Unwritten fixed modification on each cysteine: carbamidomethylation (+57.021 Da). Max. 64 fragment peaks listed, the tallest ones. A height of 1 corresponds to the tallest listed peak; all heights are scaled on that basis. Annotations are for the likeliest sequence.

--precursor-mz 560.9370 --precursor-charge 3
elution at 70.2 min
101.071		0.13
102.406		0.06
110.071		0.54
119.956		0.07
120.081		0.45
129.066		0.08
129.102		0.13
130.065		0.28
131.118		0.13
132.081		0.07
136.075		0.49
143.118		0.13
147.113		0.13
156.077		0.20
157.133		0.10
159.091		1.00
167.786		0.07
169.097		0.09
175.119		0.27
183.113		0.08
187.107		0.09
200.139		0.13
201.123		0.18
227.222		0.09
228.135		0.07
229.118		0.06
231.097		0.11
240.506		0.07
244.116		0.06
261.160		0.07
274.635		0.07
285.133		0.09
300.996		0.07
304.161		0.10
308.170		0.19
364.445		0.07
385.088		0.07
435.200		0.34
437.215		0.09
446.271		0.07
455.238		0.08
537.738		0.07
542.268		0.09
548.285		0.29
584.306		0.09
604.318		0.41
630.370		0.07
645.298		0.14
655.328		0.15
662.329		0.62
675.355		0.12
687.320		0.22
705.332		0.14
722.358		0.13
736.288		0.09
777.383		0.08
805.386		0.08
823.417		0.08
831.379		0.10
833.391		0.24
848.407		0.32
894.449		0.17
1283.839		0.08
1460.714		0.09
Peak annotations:
y1 +R: 175.12
y2 +E: 304.16
y3 +M: 435.20
y4 +L: 548.29
y5 +N: 662.33
y6 +W: 848.41
y10 2+: 687.32
b3 +VAH: 308.17
b4 +F: 455.24
b5 +S: 542.27
b6 +Y: 705.33
b7 +Q: 833.39
y5-NH3: 645.30
y6-NH3: 831.38
a2: 143.12
internal NL-CO: 200.14
internal NL: 228.14
internal HF: 285.13
imm(Q): 101.07
imm(H): 110.07
imm(F): 120.08
imm(Y): 136.08
imm(W): 159.09
Possible identities: {"VAHFSYQWNLMER": "99%"}
PTMs: none
Chemical formula: C77H109N21O20S
Calculated monoisotopic mass: 1679.7878 Da
Error: +0.8 ppm
Intensity explained: 59%
Backbone bonds with an ion: 10 of 12
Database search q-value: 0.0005
Stretches of unproven order: V1-H3

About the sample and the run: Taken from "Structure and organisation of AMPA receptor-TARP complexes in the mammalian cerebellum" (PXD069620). The sample was obtained from Sus scrofa domesticus. Recorded for this sample: material: cerebellar synaptosome AMPA receptor complexes; treatment: GluA4 nanobody (Nb74) pull-down. Protease for the digest: trypsin. Spectra from Q Exactive Plus, fragmentation method HCD.